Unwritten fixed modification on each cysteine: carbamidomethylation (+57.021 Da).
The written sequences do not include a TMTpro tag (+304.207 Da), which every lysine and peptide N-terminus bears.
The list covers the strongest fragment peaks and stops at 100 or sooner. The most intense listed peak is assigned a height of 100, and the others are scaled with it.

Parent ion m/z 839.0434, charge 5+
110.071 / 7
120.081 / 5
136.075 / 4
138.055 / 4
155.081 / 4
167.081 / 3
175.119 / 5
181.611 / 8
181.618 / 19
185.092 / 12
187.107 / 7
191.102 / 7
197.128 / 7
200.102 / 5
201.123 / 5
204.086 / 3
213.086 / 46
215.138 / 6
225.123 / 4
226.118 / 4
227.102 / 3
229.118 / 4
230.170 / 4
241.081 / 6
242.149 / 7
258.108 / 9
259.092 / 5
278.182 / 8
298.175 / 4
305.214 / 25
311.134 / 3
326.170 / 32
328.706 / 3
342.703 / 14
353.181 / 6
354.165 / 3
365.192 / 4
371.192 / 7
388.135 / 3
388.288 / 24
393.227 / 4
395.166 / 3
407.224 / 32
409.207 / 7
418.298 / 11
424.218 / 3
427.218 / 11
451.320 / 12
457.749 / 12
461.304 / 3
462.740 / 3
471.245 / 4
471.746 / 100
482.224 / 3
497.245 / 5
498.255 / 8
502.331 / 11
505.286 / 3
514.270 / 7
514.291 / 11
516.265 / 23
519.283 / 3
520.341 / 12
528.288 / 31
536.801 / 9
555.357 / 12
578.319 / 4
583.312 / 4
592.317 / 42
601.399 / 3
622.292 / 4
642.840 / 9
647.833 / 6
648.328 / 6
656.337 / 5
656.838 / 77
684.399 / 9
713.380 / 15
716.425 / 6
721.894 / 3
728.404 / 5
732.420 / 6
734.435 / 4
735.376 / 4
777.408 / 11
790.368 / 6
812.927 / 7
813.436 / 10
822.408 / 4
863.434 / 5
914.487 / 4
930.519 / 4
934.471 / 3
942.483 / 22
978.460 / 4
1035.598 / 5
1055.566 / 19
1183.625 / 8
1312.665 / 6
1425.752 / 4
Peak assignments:
191.102: y2 +TA
516.265: y5 +PDL
1035.598: y7 +SK
418.298: b1 +L
555.357: b2 +H
278.182: b2 2+
684.399: b3 +E
342.703: b3 2+
813.436: b4 +E
407.224: b4 2+
942.483: b5 +E
471.746: b5 2+
1055.566: b6 +I
528.288: b6 2+
1183.625: b7 +Q
592.317: b7 2+
1312.665: b8 +E
656.838: b8 2+
1425.752: b9 +L
713.380: b9 2+
777.408: b10 2+ +Q
812.927: b11 2+ +A
498.255: y5-H2O
462.740: b5-H2O 2+
519.283: b6-H2O 2+
583.312: b7-H2O 2+
647.833: b8-H2O 2+
648.328: b8-NH3 2+
914.487: a5
185.092: int(PD-CO)
187.107: int(VS)
197.128: int(LT-H2O)
200.102: int(QA)
201.123: int(ID-CO)
213.086: int(PD)
215.138: int(LT)
229.118: int(ID)
241.081: int(EE-H2O)
242.149: int(IQ)
258.108: int(QE)
259.092: int(EE)
326.170: int(PDL)
353.181: int(EIQ-H2O)
365.192: int(QHV)
371.192: int(EIQ)
388.135: int(EEE)
395.166: int(EQH)
427.218: int(PDLT)
502.331: int(SK-H2O)
520.341: int(SK)
732.420: int(SKPD)
734.435: int(DVSK)
110.071: imm H
305.214: tag ion
Plausible peptides: {"LHEEEIQELQAQIQEQHVQIDVDVSKPDLTA": "90%"}
Modified residues: only the fixed ones; Chemical formula: C170[13C]14H298N44[15N]4O62; Calculated mass: 4190.1992 Da; Bonds covered: 14 of 30; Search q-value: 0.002; Protein: Vimentin (VIM, P08670); Location: 237-267; Residues the ladder does not order: Q12-V24, S25-K26, P27-L29, T30-A31

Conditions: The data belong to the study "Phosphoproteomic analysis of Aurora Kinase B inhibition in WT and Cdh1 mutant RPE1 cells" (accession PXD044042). Sample source (organism): Homo sapiens. Recorded for this sample: strain: RPE1; material: cells; tmt mix: wild type and Cdh1 mutant, barasertib and untreated. Cleaved with trypsin. These are HCD spectra acquired on Orbitrap Eclipse.